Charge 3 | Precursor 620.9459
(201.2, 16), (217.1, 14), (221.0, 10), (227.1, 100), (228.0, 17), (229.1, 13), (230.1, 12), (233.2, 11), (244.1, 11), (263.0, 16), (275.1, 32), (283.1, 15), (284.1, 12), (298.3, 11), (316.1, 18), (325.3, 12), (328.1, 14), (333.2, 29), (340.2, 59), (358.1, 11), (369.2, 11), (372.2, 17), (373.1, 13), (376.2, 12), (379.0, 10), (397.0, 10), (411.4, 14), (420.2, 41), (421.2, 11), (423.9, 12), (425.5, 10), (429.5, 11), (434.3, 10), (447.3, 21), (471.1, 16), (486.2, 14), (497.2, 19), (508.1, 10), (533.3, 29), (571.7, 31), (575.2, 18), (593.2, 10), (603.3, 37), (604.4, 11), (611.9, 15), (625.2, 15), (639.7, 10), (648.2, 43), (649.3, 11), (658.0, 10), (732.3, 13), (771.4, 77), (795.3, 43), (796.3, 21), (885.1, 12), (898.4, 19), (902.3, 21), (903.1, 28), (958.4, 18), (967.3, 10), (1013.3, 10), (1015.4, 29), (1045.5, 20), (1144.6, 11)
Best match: AYHNGDSTGYFDISWK (near certain)
Mods: none
Formula: C85H113N21O27
Theoretical neutral mass: 1859.8115 Da
Share of listed intensity explained: 27%
Bond coverage: 9 of 15
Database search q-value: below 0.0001
From protein: tRNA nuclease WapA (wapA, Q07833)
Organism: Bacillus subtilis
Observed mass: 1859.816 Da
Marked peaks:
(201.2, 16) <?>, (217.1, 14) <?>, (221.0, 10) <?>, (227.1, 100) <?>, (228.0, 17) <?>, (229.1, 13) <?>, (230.1, 12) <?>, (233.2, 11) <?>, (244.1, 11) <?>, (263.0, 16) <?>, (275.1, 32) <?>, (283.1, 15) <?>, (284.1, 12) <?>, (298.3, 11) <?>, (316.1, 18) <y2-NH3>, (325.3, 12) <?>, (328.1, 14) <?>, (333.2, 29) <y2>, (340.2, 59) <?>, (358.1, 11) <?>, (369.2, 11) <?>, (372.2, 17) <b3>, (373.1, 13) <?>, (376.2, 12) <?>, (379.0, 10) <?>, (397.0, 10) <?>, (411.4, 14) <?>, (420.2, 41) <y3>, (421.2, 11) <y3 isotope>, (423.9, 12) <b8^2+>, (425.5, 10) <?>, (429.5, 11) <?>, (434.3, 10) <?>, (447.3, 21) <?>, (471.1, 16) <?>, (486.2, 14) <b4>, (497.2, 19) <?>, (508.1, 10) <y8^2+>, (533.3, 29) <y4>, (571.7, 31) <?>, (575.2, 18) <?>, (593.2, 10) <?>, (603.3, 37) <?>, (604.4, 11) <?>, (611.9, 15) <?>, (625.2, 15) <?>, (639.7, 10) <?>, (648.2, 43) <y5>, (649.3, 11) <y5 isotope>, (658.0, 10) <?>, (732.3, 13) <?>, (771.4, 77) <?>, (795.3, 43) <y6>, (796.3, 21) <y6 isotope>, (885.1, 12) <?>, (898.4, 19) <?>, (902.3, 21) <?>, (903.1, 28) <?>, (958.4, 18) <y7>, (967.3, 10) <?>, (1013.3, 10) <?>, (1015.4, 29) <y8>, (1045.5, 20) <?>, (1144.6, 11) <?>

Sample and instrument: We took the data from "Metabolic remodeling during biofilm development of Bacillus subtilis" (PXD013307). Sample origin: Bacillus subtilis subsp. subtilis NCIB 3610 = ATCC 6051 = DSM 10. The sample: strain: NCIB 3610; material: pellicle biofilm cells; time: 28 h. The digesting enzyme was trypsin. Peptides were fragmented with HCD. Fragments were measured at unit resolution, so match them within 0.5 m/z.